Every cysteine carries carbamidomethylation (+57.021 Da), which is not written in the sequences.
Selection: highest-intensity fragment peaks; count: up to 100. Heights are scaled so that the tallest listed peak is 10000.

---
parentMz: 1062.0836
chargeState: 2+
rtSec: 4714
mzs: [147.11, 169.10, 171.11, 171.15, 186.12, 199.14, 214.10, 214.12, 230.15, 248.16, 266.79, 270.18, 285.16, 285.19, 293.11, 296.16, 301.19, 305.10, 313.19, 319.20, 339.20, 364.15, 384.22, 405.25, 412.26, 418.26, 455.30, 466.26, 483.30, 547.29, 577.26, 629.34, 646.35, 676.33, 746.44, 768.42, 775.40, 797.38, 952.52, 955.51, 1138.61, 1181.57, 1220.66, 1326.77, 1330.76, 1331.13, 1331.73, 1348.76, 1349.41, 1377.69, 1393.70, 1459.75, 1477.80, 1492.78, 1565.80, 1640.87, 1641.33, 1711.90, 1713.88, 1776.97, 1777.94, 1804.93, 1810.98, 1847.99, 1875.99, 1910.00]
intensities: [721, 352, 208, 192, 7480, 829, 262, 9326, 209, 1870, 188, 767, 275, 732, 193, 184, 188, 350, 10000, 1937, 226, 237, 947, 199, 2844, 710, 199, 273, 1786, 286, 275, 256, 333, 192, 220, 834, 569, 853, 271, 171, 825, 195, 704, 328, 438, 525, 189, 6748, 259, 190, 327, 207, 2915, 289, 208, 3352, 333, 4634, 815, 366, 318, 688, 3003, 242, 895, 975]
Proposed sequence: NVVVAYEPIWAIGTGLVATK, carrying a sodium ion in place of a proton (+21.982 Da) at an undetermined site (prob. 90%)
Source protein: Triosephosphate isomerase (SMACR_02004, A0A8S8ZJU5)
Marked peaks: 147.11 -> y1 | 171.11 -> internal VA | 171.15 -> internal VV-CO | 186.12 -> a2 | 199.14 -> internal VV | 214.12 -> b2 | 230.15 -> y2-H2O | 248.16 -> y2 | 270.18 -> internal VVA | 285.19 -> a3 | 296.16 -> b3-NH3 | 301.19 -> y3-H2O | 313.19 -> b3 | 319.20 -> y3 | 412.26 -> b4 | 418.26 -> y4 | 455.30 -> a5 | 466.26 -> b5-NH3 | 483.30 -> b5 | 629.34 -> b6-NH3 | 646.35 -> b6 | 746.44 -> y8 | 797.38 -> b7 | 955.51 -> y18^2 | 1326.77 -> y13 | 1477.80 -> y14 | 1640.87 -> y15 | 1711.90 -> y16 | 1776.97 -> a17 | 1804.93 -> b17 | 1810.98 -> y17 | 1847.99 -> a18 | 1875.99 -> b18 | 1910.00 -> y18

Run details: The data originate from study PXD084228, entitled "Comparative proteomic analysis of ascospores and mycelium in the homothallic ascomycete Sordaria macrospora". The sample analysed here came from Sordaria macrospora. Enzymatic digestion was performed using trypsin. How were the spectra acquired? On Q Exactive HF, using HCD.